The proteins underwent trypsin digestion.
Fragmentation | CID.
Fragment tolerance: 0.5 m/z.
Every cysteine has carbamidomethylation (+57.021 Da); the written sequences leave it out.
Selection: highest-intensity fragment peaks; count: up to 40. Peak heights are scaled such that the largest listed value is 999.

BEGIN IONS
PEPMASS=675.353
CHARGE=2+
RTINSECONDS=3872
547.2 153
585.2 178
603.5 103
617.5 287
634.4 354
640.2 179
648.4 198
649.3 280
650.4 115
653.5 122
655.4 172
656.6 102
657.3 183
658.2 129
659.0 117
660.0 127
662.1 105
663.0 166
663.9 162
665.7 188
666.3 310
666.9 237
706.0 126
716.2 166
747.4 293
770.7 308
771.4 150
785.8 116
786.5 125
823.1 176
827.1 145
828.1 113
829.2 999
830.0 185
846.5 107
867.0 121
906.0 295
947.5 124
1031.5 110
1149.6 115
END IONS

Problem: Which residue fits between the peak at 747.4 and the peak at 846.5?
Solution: The residue mass of valine (V) is 99.1, which matches the gap of 99.1.

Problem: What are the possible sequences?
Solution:
* SLAMTVLSEVGDK, probability 99%

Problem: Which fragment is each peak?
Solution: 547.2 y5, 634.4 y6, 747.4 y7, 846.5 y8, 947.5 y9, 1149.6 y11, 603.5 b6, 1031.5 b10, 585.2 b6-18, 666.3 precursor-18^2